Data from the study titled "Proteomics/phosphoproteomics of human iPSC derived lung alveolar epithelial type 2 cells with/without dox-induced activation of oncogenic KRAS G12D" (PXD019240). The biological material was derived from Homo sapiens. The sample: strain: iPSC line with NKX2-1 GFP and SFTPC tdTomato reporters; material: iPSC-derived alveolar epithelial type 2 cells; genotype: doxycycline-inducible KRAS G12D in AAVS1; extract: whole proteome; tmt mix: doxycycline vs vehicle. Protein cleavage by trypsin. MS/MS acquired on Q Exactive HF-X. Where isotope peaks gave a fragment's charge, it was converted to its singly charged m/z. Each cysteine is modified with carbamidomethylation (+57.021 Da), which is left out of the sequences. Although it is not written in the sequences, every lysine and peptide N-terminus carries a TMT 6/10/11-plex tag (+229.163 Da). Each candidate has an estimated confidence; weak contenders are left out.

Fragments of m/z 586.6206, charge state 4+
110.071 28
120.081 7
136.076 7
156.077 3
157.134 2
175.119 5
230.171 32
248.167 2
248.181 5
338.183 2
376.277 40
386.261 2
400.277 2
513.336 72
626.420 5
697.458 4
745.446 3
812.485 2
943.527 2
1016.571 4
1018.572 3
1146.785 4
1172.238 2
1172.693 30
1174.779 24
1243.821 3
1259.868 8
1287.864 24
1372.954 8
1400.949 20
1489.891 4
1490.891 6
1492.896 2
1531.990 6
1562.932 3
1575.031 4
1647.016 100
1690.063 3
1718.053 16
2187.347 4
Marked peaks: 1647.016 is b8, 513.336 is y2, 376.277 is y1, 230.171 is whole tag, 110.071 is immonium H, 1174.779 is b4, 1287.864 is b5, 1400.949 is b6, 1718.053 is b9, 1259.868 is a5, 1372.954 is a6, 1531.990 is b7, 626.420 is y3, 1146.785 is a4, 697.458 is y4, 1690.063 is a9, 812.485 is y5, 943.527 is y6, 1172.238 is precursor²⁺
Sequences that fit:
1. KKTELIMDAIHK	0.99
PTMs: only the fixed ones
Formula: C95[13C]16H191N21[15N]4O26S
Monoisotopic mass: 2342.4531 Da
Explained intensity: 79%
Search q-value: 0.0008
Protein's organism: Homo sapiens
Stretches of unproven order: K1-E4